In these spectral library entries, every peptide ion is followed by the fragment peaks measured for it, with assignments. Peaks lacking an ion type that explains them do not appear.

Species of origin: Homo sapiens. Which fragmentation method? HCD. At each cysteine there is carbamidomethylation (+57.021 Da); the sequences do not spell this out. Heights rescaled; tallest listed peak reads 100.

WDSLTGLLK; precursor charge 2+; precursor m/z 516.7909
129.103 19 y1-H2O
130.087 15 y1-NH3
147.113 29 y1
159.092 100 immonium W
173.129 6 internal SL-CO
201.124 7 internal SL
260.198 28 y2
272.164 10 internal LTG
302.115 17 b2
373.282 7 y3
430.304 26 y4
508.279 36 prec-NH3^2+
531.353 35 y5
644.438 33 y6
731.469 79 y7
828.481 10 y8-H2O
846.496 89 y8
Conf.: 99%

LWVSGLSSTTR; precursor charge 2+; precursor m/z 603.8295
159.092 13 immonium W
175.120 9 y1
272.177 44 a2
276.168 3 y2
300.172 78 b2
377.214 2 y3
399.240 3 b3
464.250 8 y4
551.282 21 y5
664.365 8 y6
703.376 5 y7-H2O
704.367 3 y7-NH3
721.387 33 y7
790.410 6 y8-H2O
791.400 4 y8-NH3
808.420 90 y8
889.479 7 y9-H2O
907.488 100 y9
Conf.: 99%